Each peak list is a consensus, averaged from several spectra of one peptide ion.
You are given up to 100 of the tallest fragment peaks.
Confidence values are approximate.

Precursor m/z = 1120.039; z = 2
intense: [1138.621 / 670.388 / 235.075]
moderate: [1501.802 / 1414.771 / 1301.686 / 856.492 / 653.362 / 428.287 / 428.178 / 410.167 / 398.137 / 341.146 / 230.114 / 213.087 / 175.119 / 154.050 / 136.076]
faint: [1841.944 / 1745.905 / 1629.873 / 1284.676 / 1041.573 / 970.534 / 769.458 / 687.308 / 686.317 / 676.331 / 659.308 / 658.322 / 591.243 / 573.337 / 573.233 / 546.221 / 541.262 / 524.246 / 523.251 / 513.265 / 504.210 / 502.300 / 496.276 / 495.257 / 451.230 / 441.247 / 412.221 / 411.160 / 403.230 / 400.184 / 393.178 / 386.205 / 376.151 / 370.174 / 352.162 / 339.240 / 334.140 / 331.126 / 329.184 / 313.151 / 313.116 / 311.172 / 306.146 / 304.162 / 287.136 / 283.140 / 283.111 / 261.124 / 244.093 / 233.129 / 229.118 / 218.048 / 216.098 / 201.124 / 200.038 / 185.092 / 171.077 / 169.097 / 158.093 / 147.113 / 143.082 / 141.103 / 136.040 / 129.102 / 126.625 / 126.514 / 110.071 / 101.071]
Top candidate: SM[+15.9949]YPDQSLYPANSVPAVVER
Conf.: 99%
Calculated mass: 2238.0627 Da
Backbone bonds with an ion: 17 of 19
Protein match: Isocitrate lyase (aceA, P0A9G6)
Residues: 104-123
Order not shown by the fragments: S1-M2, P4-D5
Fragment annotation:
101.071 → Imm-Q
136.076 → Imm-Y
141.103 → internal PA-CO
158.093 → y1-NH3
169.097 → internal PA
171.077 → b2-CH4SO
175.119 → y1
185.092 → internal PD-CO
201.124 → internal SL
213.087 → internal PD
216.098 → internal QS
229.118 → internal VE
233.129 → internal YP-CO
235.075 → b2
244.093 → internal DQ
261.124 → internal YP
283.140 → internal PAN
287.136 → y2-NH3
304.162 → y2
311.172 → internal QSL-H2O
313.116 → internal DQS-H2O
329.184 → internal QSL
331.126 → internal DQS
334.140 → b3-CH4SO
341.146 → internal PDQ
370.174 → internal PANS
376.151 → internal YPD
386.205 → y3-NH3
398.137 → b3
403.230 → y3
428.178 → internal PDQS
496.276 → internal PAVVE
502.300 → y4
504.210 → internal YPDQ
541.262 → internal PDQSL
546.221 → b5-CH4SO
573.337 → y5
653.362 → y6-NH3
670.388 → y6
769.458 → y7
856.492 → y8
970.534 → y9
1041.573 → y10
1138.621 → y11
1301.686 → y12
1414.771 → y13
1501.802 → y14
1629.873 → y15
1841.944 → y17

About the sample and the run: The biological material was derived from Escherichia coli. Fragmented using HCD.